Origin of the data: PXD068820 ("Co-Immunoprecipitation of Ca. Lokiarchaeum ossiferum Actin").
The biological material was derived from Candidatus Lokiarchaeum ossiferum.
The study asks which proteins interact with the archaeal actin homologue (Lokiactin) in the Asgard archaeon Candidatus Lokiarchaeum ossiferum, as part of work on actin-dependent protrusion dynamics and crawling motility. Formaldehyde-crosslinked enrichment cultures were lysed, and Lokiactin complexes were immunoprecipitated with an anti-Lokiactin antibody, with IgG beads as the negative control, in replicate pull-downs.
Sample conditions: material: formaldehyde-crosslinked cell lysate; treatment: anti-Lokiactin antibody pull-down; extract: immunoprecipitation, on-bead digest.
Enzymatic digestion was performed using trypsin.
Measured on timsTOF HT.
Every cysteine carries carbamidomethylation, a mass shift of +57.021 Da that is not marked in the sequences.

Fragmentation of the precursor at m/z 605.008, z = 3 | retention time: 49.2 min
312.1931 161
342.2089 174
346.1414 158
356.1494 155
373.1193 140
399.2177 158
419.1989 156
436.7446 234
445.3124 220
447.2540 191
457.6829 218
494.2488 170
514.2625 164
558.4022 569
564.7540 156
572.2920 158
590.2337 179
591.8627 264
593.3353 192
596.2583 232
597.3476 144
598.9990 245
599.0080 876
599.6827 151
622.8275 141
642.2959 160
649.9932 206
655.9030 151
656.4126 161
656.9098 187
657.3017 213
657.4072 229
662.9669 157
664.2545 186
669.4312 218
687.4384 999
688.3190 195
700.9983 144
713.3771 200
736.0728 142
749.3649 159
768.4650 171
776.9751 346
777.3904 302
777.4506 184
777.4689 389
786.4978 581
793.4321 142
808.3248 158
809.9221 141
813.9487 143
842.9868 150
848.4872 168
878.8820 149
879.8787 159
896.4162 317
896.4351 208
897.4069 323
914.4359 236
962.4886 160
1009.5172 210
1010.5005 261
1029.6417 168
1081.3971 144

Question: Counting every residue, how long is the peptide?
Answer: The peptide has 16 residues.

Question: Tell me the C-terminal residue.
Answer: Residue: lysine (K).

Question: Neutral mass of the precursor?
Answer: Taking the proton mass 1.00728 off the m/z and then multiplying by 3 gives 1812.002 Da.

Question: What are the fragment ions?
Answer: 445.3124 is y4; 514.2625 is b9++; 558.4022 is y5; 591.8627 is y11++; 599.0080 is parent-H2O+++; 655.9030 is y12++; 669.4312 is y6-H2O; 687.4384 is y6; 768.4650 is y14-NH3++; 776.9751 is y14++; 786.4978 is y7; 896.4162 is b8-H2O; 897.4069 is b8-NH3; 914.4359 is b8; 1009.5172 is b9-H2O; 1010.5005 is b9-NH3

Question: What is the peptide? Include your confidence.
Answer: EMELKPGEIVEIIGKK
Assignment confidence: near certain, 99%

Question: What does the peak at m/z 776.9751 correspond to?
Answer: Ion y14++ is the peak at m/z 776.9751: the last 14 residues (ELKPGEIVEIIGKK), charge 2+.